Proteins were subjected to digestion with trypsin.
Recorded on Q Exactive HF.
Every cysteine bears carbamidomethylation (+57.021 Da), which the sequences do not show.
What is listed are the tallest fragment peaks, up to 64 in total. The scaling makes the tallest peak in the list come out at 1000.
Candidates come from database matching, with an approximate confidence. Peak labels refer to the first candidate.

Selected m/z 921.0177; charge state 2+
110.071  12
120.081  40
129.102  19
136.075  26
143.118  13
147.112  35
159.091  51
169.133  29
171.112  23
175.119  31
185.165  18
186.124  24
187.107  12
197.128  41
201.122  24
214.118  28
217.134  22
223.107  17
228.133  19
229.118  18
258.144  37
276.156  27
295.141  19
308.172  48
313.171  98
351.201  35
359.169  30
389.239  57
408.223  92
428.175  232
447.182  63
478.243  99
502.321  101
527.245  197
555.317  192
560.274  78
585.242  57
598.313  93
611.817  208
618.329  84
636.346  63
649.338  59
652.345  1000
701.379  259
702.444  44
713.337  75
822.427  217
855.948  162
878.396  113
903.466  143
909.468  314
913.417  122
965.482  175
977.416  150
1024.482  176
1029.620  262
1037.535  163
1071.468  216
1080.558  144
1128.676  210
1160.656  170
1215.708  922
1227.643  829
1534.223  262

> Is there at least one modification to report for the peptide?
Modifications to report: none.

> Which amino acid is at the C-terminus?
The residue is lysine (K).

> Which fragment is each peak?
y1 +K 147.11, y2 +E 276.16, y3 +L 389.24, y4 +L 502.32, y6 +TV 702.44, y9 +VDL 1029.62, y10 +V 1128.68, y11 +S 1215.71, b2 +VP 197.13, b5 +TND 527.25, b7 +VS 713.34, y1-H2O 129.10, y2-H2O 258.14, a2 169.13, internal-PTND 428.18

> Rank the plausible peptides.
VPTNDVSVVDLTVLLEK, 0.99

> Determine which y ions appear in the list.
y1, y2, y3, y4, y6, y9, y10 and y11.